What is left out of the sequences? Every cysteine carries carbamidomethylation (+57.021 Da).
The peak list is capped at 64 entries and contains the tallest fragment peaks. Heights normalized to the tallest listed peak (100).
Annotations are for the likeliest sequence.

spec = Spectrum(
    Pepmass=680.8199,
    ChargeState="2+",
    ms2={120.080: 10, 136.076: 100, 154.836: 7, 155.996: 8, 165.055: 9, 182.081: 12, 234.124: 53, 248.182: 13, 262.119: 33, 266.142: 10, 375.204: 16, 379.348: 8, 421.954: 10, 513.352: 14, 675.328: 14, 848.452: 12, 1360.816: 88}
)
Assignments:
y_1 +Y 182.081
b_2 +NF 262.119
b_3 +I 375.204
b_5 +NW 675.328
a_2 234.124
imm(F) 120.080
imm(Y) 136.076
Putative peptide: NFINWINNYY
Match confidence: 90%
PTMs: none
Formula: C66H85N15O17
Calculated monoisotopic mass: 1359.6248 Da
Explained intensity: 57%
Protein match: Cytochrome c oxidase subunit 2 (COX2, A0A6C0A7G6)
Position in protein: 218-227
Species: Trichoplusia ni
Order not fixed by the main ion series: N1-F2, N4-W5, I6-Y9

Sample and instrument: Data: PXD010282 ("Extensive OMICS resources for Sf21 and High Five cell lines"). The study's record names Spodoptera frugiperda and Trichoplusia ni. Recorded for this sample: strain: High Five; material: cells; extract: tryptic peptides, high pH reversed-phase prefractionated; method: MaxQuant Andromeda peak list, HCD FTMS. Peptides were generated by digestion with trypsin. Multiply charged fragments may be listed at their singly charged m/z, since the data were charge-deconvoluted.